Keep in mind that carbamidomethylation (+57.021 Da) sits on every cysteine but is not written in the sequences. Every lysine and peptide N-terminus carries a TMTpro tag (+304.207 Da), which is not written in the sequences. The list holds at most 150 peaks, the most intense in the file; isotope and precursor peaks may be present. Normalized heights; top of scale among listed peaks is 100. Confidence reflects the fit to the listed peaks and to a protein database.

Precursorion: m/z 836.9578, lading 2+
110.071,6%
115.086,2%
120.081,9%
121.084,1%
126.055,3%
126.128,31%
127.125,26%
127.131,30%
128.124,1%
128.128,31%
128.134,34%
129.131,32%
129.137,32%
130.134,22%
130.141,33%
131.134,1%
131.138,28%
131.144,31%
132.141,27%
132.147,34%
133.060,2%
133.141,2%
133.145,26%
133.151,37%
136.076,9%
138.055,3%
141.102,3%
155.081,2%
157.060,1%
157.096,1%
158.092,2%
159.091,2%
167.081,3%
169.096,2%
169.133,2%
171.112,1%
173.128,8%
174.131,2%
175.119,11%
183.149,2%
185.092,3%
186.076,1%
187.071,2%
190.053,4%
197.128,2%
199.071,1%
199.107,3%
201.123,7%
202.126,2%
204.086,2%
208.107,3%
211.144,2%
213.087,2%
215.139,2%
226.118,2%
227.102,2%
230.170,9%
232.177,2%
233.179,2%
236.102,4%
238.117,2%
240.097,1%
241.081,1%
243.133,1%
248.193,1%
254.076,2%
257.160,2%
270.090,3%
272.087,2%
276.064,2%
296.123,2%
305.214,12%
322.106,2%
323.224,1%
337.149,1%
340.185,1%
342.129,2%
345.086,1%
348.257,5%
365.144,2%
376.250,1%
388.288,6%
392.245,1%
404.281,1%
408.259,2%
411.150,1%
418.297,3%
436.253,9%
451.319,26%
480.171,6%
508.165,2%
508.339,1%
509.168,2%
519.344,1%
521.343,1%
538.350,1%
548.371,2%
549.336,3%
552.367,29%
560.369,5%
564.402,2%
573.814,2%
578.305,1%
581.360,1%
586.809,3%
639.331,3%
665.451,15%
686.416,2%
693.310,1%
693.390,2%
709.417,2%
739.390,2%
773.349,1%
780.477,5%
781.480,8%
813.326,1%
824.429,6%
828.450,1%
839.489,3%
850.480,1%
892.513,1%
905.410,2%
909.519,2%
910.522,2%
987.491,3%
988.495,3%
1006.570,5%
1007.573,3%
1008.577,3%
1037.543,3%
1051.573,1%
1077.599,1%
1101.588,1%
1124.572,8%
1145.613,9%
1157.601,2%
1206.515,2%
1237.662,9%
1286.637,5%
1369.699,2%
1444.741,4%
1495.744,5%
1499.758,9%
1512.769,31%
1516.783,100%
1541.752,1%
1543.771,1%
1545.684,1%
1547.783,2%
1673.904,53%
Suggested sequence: MISGMYLGEIVR
Assignment confidence: probable
Next best: none found
Modified residues: only the fixed ones | Formula: C68[13C]7H126N16[15N]2O20S2 | Calculated mass: 1671.9013 Da | Explained intensity: 51%
Peak annotations: 126.13 [tag reporter], 127.13 [tag reporter], 127.13 [tag reporter], 128.12 [tag reporter], 128.13 [tag reporter], 128.13 [tag reporter], 129.13 [tag reporter], 129.14 [tag reporter], 130.13 [tag reporter], 130.14 [tag reporter], 131.13 [tag reporter], 131.14 [tag reporter], 131.14 [tag reporter], 132.14 [tag reporter], 132.15 [tag reporter], 133.14 [tag reporter], 133.15 [tag reporter], 133.15 [tag reporter], 136.08 [imm Y], 158.09 [y1-17], 175.12 [y1], 257.16 [y2-17], 305.21 [intact tag], 408.26 [a1], 436.25 [b1], 521.34 [a2], 549.34 [b2], 686.42 [y6], 693.39 [b4], 824.43 [b5], 987.49 [b6], 988.50 [b6 13C], 1037.54 [y9], 1124.57 [y10], 1157.60 [b8], 1237.66 [y11], 1286.64 [b9]

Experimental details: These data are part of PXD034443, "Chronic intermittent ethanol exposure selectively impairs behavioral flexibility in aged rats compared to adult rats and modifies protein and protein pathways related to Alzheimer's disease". Derived from Rattus norvegicus. Conditions of this sample: material: hippocampus; time: aged (70 weeks old at start); extract: phosphopeptide enrichment; tmt mix: ethanol gavage and water gavage rats; fraction: 4. The peptides come from proteins digested with trypsin. Instrument | Q Exactive HF.